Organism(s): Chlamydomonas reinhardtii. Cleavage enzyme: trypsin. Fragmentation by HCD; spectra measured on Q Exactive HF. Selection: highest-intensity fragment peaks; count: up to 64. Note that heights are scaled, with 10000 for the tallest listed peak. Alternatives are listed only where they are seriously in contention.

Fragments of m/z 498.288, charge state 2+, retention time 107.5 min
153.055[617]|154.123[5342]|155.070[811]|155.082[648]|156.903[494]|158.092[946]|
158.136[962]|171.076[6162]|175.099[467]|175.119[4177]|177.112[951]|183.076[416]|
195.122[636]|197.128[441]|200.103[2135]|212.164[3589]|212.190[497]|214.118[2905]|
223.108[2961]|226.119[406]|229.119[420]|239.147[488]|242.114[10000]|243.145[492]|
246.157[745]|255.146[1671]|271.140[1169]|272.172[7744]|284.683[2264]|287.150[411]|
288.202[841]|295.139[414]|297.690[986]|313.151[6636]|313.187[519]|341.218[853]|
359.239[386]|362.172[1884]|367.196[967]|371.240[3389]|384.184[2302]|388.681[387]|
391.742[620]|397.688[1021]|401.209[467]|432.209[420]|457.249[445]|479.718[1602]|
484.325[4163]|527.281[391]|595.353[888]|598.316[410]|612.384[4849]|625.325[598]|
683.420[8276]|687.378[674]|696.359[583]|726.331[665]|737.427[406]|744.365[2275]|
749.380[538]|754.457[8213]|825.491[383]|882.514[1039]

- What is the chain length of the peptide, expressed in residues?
  Its length is 10 residues.

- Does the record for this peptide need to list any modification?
  Yes, it carries acetylation on the N-terminus.

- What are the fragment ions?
  175.119,y1
272.172,y2
371.240,y3
484.325,y4
612.384,y5
683.420,y6
754.457,y7
825.491,y8
882.514,y9
171.076,b2
242.114,b3
313.151,b4
384.184,b5
625.325,b7
158.092,y1-NH3
255.146,y2-NH3
595.353,y5-NH3
737.427,y7-NH3
295.139,b4-H2O
214.118,a3
197.128,internal VP
200.103,internal AQ
271.140,internal AAQ
313.187,internal AQL
341.218,internal QLV

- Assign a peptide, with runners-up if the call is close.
  (+42.01)-AGAAAQLVPR
Probability: 99%

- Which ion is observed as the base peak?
  The identity of the m/z 242.114 peak is b3: the first 3 residues (AGA), charge 1+.

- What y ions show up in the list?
  y1, y2, y3, y4, y5, y6, y7, y8 and y9.

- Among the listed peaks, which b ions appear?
  b2, b3, b4, b5 and b7.

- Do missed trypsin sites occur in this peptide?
  Count: 0.